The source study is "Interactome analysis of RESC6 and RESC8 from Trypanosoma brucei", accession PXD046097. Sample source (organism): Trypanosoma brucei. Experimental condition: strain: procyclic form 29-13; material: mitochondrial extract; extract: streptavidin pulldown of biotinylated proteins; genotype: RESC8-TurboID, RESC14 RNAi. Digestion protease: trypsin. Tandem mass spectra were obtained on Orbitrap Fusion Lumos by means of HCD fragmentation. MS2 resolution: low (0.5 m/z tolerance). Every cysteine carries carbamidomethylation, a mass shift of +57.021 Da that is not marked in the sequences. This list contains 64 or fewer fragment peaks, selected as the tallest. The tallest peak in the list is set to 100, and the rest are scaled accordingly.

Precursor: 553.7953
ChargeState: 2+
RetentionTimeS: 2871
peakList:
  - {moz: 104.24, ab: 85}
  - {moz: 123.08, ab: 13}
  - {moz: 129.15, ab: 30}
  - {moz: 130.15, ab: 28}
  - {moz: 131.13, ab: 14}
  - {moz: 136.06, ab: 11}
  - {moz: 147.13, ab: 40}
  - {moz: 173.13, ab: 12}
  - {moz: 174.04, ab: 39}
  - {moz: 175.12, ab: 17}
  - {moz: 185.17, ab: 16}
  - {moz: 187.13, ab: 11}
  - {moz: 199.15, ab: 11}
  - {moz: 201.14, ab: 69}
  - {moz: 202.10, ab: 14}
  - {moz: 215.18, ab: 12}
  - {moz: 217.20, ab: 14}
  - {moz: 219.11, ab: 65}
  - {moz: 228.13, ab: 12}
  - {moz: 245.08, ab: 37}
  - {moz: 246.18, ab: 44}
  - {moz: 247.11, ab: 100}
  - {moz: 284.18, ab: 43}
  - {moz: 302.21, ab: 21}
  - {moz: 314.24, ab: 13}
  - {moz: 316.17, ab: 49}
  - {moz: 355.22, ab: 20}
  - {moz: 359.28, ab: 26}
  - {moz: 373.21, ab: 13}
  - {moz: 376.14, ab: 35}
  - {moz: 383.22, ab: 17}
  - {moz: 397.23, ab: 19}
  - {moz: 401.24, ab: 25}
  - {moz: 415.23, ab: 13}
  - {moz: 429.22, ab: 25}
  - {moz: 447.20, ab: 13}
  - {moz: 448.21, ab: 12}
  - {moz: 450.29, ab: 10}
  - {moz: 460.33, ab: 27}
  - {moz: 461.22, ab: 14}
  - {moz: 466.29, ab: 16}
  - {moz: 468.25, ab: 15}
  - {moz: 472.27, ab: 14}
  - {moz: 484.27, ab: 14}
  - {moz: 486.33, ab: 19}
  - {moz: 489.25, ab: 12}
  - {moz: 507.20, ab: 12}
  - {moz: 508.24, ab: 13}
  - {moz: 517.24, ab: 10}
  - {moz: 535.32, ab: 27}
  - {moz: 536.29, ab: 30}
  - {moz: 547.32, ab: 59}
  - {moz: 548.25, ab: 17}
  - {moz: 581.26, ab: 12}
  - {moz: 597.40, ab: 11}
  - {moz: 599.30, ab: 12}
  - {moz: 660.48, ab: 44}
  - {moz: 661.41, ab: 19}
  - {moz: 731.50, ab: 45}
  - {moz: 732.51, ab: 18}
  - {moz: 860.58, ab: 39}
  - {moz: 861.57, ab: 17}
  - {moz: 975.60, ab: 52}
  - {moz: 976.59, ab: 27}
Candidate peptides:
* MDEALSTLVK	99%
PTMs: none; Elemental formula: C47H83N11O17S; Monoisotopic mass: 1105.5689 Da; Backbone bonds with an ion: 9 of 9; Residues whose order the peaks leave open: none
Matched peaks: 129.15 (y1-H2O+) | 147.13 (y1+) | 219.11 (a2+) | 228.13 (y2-H2O+) | 246.18 (y2+) | 247.11 (b2+) | 359.28 (y3+) | 376.14 (b3+) | 429.22 (b4-H2O+) | 447.20 (b4+) | 460.33 (y4+) | 547.32 (y5+) | 548.25 (y5+ M+1) | 660.48 (y6+) | 661.41 (y6+ M+1) | 731.50 (y7+) | 732.51 (y7+ M+1) | 860.58 (y8+) | 861.57 (y8+ M+1) | 975.60 (y9+) | 976.59 (y9+ M+1)